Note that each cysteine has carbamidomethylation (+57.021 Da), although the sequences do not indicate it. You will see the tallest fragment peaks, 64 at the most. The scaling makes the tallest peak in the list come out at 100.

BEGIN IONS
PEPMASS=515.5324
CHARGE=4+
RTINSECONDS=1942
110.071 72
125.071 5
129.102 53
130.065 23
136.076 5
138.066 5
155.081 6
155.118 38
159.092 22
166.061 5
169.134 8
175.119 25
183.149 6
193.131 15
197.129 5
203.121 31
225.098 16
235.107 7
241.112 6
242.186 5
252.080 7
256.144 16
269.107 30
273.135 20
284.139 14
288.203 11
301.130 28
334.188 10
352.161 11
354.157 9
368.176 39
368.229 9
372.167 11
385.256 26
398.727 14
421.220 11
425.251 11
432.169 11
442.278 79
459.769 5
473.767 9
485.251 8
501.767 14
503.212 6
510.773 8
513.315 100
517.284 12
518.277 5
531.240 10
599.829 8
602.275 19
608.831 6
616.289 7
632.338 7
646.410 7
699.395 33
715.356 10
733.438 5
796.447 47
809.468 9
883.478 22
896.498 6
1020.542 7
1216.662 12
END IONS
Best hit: VMHYALKPVHSPWAGPIR
Probability correct: 0.99
Mods: none
Chemical formula: C97H147N27O21S
Precursor neutral mass: 2058.100 Da
Order not fixed by the main ion series: V1-H3, P8-V9
Fragment assignments: 175.119: y1, 288.203: y2, 385.256: y3, 193.131: y3 2+, 442.278: y4, 513.315: y5, 699.395: y6, 796.447: y7, 398.727: y7 2+, 883.478: y8, 1020.542: y9, 510.773: y9 2+, 1216.662: y11, 608.831: y11 2+, 368.176: b3, 531.240: b4, 602.275: b5, 715.356: b6, 632.338: b11 2+, 368.229: y3-NH3, 425.251: y4-NH3, 501.767: y9-H2O 2+, 599.829: y11-H2O 2+, 203.121: a2, 155.081: int GP, 169.134: int PV-CO, 197.129: int PV, 225.098: int HS, 235.107: int YA, 241.112: int MH-CO, 242.186: int LK, 256.144: int PW-CO, 269.107: int MH, 273.135: int HY-CO, 284.139: int PW, 301.130: int HY, 334.188: int PVH, 372.167: int HYA, 421.220: int PVHS, 432.169: int MHY, 485.251: int HYAL, 110.071: Imm-H, 136.076: Imm-Y, 159.092: Imm-W

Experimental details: Recorded for this sample: run type: standard. Precursors were fragmented using HCD. Origin: chemical peptide synthesis.